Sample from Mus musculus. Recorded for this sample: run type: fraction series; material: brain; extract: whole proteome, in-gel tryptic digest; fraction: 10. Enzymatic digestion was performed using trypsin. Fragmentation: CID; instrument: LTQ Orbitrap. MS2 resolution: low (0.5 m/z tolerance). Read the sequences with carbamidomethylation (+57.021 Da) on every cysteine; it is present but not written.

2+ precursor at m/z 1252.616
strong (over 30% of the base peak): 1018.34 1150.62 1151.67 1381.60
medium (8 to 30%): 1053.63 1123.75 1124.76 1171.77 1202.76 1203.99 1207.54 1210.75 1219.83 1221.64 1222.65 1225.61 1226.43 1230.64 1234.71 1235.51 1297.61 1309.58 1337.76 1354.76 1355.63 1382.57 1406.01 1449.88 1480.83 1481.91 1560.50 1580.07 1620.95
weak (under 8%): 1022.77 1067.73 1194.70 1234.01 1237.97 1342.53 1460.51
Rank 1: NAANVPAGTEVVCAPPTAYIDFAR (high, 90%)
Modifications: only the fixed ones
Elemental formula: C110H170N30O35S
Calculated monoisotopic mass: 2503.2166 Da
Bonds covered: 9 of 23
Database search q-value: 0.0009
Identified fragments: 1018.34 y19++, 1053.63 y9, 1067.73 y20++, 1123.75 b12, 1124.76 y21++, 1150.62 y10, 1151.67 y10 M+1, 1221.64 y11, 1222.65 y11 M+1, 1337.76 b14-NH3, 1354.76 b14, 1355.63 b14 M+1, 1381.60 y12, 1382.57 y12 M+1, 1480.83 y13, 1481.91 y13 M+1, 1580.07 y14